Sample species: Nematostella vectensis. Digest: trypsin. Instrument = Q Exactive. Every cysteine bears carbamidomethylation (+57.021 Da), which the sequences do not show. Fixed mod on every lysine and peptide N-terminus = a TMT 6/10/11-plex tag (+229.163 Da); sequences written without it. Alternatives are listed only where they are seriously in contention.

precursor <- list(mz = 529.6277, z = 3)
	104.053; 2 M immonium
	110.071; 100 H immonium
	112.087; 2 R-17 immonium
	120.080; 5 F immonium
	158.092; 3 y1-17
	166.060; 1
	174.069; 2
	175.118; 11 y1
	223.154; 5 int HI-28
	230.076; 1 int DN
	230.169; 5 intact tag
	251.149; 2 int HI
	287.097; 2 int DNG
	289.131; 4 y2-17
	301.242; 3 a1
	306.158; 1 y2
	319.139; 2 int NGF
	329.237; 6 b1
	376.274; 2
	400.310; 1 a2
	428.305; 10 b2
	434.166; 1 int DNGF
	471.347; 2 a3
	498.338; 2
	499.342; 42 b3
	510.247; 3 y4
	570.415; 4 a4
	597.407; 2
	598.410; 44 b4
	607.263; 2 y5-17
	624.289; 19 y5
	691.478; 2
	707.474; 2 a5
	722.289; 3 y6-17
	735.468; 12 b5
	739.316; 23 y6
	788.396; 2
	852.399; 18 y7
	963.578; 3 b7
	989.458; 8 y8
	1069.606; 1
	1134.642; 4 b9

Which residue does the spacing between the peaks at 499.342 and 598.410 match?
The interval measures 99.068 and matches valine (V), residue mass 99.068.

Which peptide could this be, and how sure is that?
VVAVHIDNGFMR
P(correct): 99%
Alternatives: n/a

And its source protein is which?
GMP synthase (glutamine-hydrolyzing) (NEMVEDRAFT_v1g191624, A7SNA7), residues 273 to 284.

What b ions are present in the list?
b1, b2, b3, b4, b5, b7 and b9.